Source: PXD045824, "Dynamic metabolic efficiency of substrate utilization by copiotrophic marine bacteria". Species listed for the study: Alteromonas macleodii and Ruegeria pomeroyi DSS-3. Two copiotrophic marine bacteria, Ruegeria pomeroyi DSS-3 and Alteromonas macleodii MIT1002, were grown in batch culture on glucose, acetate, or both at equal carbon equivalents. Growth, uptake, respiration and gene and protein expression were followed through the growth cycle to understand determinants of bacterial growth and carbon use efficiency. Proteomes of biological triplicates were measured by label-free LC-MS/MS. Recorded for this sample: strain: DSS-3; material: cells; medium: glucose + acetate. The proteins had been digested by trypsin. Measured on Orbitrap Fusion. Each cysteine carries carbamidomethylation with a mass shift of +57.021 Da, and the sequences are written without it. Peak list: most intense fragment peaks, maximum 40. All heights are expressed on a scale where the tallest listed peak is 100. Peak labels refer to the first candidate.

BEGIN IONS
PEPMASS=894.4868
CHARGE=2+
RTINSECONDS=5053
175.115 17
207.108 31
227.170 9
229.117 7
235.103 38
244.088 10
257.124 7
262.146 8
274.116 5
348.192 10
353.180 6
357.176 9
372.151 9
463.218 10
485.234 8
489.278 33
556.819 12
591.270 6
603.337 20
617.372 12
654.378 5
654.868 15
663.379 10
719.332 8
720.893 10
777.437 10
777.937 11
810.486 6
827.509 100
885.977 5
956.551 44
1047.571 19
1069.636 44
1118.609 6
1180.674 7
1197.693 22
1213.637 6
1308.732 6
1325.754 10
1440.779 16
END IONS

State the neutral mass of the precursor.
M = (m/z − 1.00728) × 2 = 1786.959 Da.

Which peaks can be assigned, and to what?
229.117,internal LD
257.124,internal QQ
348.192,b3
357.176,internal LDQ
372.151,internal DQQ
463.218,b4
485.234,internal LDQQ
489.278,y5
617.372,y6
654.378,y12-H2O^2
654.868,y12-NH3^2
663.379,y12^2
719.332,b6
720.893,y13^2
777.437,y14^2
777.937,y14^2 13C
810.486,y8-NH3
827.509,y8
885.977,precursor-NH3^2
956.551,y9
1069.636,y10
1180.674,y11-NH3
1197.693,y11
1308.732,y12-NH3
1325.754,y12
1440.779,y13

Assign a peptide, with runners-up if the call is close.
- AYLDQQLEPLKGAVSR [99%]

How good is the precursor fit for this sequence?
Computed m/z 894.4862, giving +0.7 ppm error.

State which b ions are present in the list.
b3, b4 and b6.

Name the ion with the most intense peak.
At m/z 827.509: y8, corresponding to the last 8 residues (PLKGAVSR), charge 1+.